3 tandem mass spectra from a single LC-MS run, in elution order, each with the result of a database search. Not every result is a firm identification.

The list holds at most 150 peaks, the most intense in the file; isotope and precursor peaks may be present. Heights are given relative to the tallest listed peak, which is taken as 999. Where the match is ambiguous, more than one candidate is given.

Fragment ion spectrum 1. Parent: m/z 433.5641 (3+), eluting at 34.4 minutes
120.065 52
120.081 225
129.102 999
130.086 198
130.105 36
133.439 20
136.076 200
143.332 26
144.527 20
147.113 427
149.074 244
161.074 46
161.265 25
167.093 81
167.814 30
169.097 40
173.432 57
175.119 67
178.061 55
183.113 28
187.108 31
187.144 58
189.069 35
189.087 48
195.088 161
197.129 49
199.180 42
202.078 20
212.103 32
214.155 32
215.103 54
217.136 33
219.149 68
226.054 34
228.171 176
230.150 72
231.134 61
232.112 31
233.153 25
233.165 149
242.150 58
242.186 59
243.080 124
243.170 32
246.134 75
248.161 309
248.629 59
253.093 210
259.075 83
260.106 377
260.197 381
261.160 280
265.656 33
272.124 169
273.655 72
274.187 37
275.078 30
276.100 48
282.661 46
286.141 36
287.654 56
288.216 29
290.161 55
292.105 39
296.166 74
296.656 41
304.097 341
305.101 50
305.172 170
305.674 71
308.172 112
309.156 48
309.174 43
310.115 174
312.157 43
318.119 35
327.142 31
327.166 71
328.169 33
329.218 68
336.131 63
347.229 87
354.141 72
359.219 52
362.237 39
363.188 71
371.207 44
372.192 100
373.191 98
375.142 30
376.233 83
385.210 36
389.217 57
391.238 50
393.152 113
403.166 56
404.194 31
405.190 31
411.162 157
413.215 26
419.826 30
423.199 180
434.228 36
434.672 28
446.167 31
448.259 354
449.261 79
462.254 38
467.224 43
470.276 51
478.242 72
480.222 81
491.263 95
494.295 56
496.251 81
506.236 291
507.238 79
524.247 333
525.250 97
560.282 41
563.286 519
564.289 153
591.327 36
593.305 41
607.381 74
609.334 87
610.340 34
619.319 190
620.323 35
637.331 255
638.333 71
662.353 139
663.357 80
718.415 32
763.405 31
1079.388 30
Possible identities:
#1 LGHDTLVDGMLK: leaning
#2 LGHDTIVDGMLK: doubtful
I/L variants: identical fragment masses.
Observed mass: 1297.670 Da
Assignments under the best match:
  129.102 y1-H2O+
  130.086 y1-NH3+
  130.105 y1-H2O+ 13C
  147.113 y1+
  212.103 b4++
  242.186 y2-H2O+
  243.170 y2-NH3+
  260.197 y2+
  272.124 internal VDG
  290.161 b3-H2O+
  304.097 internal DGM
  305.101 internal DGM 13C
  308.172 b3+
  309.174 b3+ 13C
  310.115 internal GHD
  336.131 internal HDT-H2O
  354.141 internal HDT
  385.210 internal LVDG
  391.238 y3+
  403.166 internal VDGM
  405.190 b4-H2O+
  411.162 internal GHDT
  423.199 b4+
  448.259 y4+
  449.261 y4+ 13C
  467.224 internal HDTL
  496.251 a5+
  506.236 b5-H2O+
  507.238 b5-H2O+ 13C
  524.247 b5+
  525.250 b5+ 13C
  563.286 y5+
  564.289 y5+ 13C
  593.305 y11++
  609.334 a6+
  610.340 a6+ 13C
  619.319 b6-H2O+
  620.323 b6-H2O+ 13C
  637.331 b6+
  638.333 b6+ 13C
  662.353 y6+
  663.357 y6+ 13C

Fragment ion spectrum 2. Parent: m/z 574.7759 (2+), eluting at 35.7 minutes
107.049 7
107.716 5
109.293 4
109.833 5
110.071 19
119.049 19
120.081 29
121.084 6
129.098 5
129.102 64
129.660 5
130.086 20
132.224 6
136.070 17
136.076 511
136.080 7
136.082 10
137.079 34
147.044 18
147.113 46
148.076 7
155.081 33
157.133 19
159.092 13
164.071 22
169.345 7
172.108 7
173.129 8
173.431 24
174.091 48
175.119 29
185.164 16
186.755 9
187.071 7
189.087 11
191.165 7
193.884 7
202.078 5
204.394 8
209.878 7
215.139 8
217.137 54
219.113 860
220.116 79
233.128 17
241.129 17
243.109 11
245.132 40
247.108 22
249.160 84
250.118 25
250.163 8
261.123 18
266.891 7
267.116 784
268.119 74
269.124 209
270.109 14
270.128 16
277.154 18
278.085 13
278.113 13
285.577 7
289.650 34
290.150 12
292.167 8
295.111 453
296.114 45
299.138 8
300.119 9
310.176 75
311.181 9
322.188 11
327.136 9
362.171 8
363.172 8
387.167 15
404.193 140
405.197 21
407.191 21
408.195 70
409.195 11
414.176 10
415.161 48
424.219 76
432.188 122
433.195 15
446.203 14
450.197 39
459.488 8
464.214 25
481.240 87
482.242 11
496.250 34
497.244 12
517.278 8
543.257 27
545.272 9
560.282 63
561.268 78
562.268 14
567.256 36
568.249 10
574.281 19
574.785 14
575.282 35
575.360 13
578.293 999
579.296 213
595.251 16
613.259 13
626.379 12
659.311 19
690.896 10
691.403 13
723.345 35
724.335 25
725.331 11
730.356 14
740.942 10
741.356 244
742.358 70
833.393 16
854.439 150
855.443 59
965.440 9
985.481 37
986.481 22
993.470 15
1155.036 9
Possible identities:
#1 YMLYPGNYK: confident
Calculated mass: 1147.5372 Da | Cleavages seen: 8 of 8 | Observed mass: 1147.537 Da | Stretches of unproven order: none
Assignments:
  129.102 y1-H2O+
  130.086 y1-NH3+
  136.076 imm(Y)
  137.079 imm(Y) 13C
  147.113 y1+
  155.081 internal PG
  217.137 internal ML-CO
  233.128 internal YP-CO
  245.132 internal ML
  249.160 internal LY-CO
  250.118 internal NY-CO
  250.163 internal LY-CO 13C
  261.123 internal YP
  267.116 a2+
  268.119 a2+ 13C
  269.124 internal PGN
  270.128 internal PGN 13C
  277.154 internal LY
  278.113 internal NY
  289.650 y5++
  290.150 y5++ 13C
  292.167 y2-H2O+
  295.111 b2+
  296.114 b2+ 13C
  310.176 y2+
  311.181 y2+ 13C
  407.191 y3-NH3+
  408.195 b3+
  409.195 b3+ 13C
  424.219 y3+
  432.188 internal YPGN
  433.195 internal YPGN 13C
  464.214 y4-NH3+
  481.240 y4+
  482.242 y4+ 13C
  561.268 y5-NH3+
  562.268 y5-NH3+ 13C
  578.293 y5+
  579.296 y5+ 13C
  724.335 y6-NH3+
  725.331 y6-NH3+ 13C
  741.356 y6+
  742.358 y6+ 13C
  854.439 y7+
  855.443 y7+ 13C
  985.481 y8+
  986.481 y8+ 13C

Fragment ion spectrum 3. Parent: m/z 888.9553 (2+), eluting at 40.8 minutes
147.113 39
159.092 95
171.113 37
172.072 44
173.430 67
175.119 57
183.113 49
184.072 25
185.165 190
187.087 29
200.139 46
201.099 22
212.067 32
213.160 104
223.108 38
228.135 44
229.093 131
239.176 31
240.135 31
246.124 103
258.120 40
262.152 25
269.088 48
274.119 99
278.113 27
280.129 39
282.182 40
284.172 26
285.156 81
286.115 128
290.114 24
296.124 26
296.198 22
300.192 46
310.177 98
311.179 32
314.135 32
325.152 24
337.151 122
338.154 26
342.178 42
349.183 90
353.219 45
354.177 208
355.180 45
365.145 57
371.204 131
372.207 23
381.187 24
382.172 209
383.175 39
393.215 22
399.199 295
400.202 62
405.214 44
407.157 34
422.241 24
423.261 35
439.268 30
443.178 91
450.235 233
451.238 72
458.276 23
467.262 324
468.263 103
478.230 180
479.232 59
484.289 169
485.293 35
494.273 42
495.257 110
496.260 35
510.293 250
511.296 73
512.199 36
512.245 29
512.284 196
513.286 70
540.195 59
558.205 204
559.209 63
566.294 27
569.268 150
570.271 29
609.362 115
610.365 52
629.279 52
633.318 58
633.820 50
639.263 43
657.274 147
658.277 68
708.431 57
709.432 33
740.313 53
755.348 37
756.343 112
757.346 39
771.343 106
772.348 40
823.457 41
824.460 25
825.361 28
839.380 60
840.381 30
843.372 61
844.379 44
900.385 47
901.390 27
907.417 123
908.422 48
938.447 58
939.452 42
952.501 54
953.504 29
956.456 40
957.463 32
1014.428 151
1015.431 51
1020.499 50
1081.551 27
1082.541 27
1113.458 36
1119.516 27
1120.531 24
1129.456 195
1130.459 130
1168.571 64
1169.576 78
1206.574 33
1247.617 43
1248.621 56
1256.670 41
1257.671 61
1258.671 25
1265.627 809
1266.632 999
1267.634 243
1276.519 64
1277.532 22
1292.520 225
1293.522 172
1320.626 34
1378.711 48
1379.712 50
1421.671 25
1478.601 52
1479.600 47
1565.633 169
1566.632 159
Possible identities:
#1 LGNNLPSEEDVVSLYK: confident
Calculated mass: 1775.8941 Da | Cleavages seen: 13 of 15 | Observed mass: 1775.896 Da | Stretches of unproven order: L1-G2, P6-S7
Assignments:
  147.113 y1+
  171.113 b2+
  282.182 internal VSL-H2O
  285.156 b3+
  286.115 internal GNN
  296.124 internal PSE-H2O
  300.192 internal VSL
  310.177 y2+
  311.179 y2+ 13C
  314.135 internal PSE
  342.178 internal NNL
  371.204 a4+
  372.207 a4+ 13C
  381.187 b4-H2O+
  382.172 b4-NH3+
  383.175 b4-NH3+ 13C
  399.199 b4+
  400.202 b4+ 13C
  423.261 y3+
  443.178 internal PSEE
  484.289 a5+
  485.293 a5+ 13C
  494.273 b5-H2O+
  495.257 b5-NH3+
  496.260 b5-NH3+ 13C
  510.293 y4+
  511.296 y4+ 13C
  512.284 b5+
  513.286 b5+ 13C
  558.205 internal PSEED
  559.209 internal PSEED 13C
  609.362 y5+
  610.365 y5+ 13C
  633.318 y11++
  633.820 y11++ 13C
  657.274 internal PSEEDV
  658.277 internal PSEEDV 13C
  708.431 y6+
  709.432 y6+ 13C
  823.457 y7+
  824.460 y7+ 13C
  952.501 y8+
  953.504 y8+ 13C
  1081.551 y9+
  1247.617 y11-H2O+
  1248.621 y11-H2O+ 13C
  1265.627 y11+
  1266.632 y11+ 13C
  1267.634 y11+ 13C2
  1378.711 y12+
  1379.712 y12+ 13C

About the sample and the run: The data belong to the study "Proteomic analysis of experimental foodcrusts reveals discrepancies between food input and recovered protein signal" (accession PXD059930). Foodcrust extracted in 6 M GuHCl, reduced/alkylated (TCEP/CAA), SP3 bead clean-up, trypsin digestion, C18 ZipTip desalting; nanoLC C18 on Orbitrap Fusion, positive mode DDA top12, HCD. Protein cleavage by trypsin. Instrument and fragmentation method: Orbitrap Fusion, HCD.